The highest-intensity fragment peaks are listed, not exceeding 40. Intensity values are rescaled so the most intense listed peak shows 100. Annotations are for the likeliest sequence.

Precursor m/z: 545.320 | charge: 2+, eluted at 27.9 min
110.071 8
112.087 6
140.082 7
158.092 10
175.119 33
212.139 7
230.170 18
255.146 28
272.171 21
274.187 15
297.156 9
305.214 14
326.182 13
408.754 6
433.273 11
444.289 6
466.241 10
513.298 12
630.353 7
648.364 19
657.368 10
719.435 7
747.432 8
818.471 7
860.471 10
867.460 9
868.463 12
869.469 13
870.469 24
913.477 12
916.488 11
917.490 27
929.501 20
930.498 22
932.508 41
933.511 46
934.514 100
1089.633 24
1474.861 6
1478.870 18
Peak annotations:
  175.119 y1
  272.171 y2
  657.368 y7
  433.273 b1
  648.364 b4
  747.432 b5
  818.471 b6
  158.092 y1-NH3
  255.146 y2-NH3
  326.182 y3-NH3
  630.353 b4-H2O
  719.435 a5
  1089.633 p
  112.087 R-NH3 immonium
  305.214 cleaved tag
Assignment: [+304.2071]-QAGSVAPR
Estimated probability: 99%
Close rivals: none close
Modified residues: a TMTpro tag on the N-terminus
Chemical formula: C40[13C]7H81N13[15N]2O14
Cleavages seen: 5 of 7

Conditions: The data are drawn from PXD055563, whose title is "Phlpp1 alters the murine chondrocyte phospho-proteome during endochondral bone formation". Organism(s): Mus musculus. The sample: material: chondrocytes; extract: total protein (unenriched); fraction: 08. Digestion protease: trypsin. For these measurements the instrument was Orbitrap Fusion Lumos.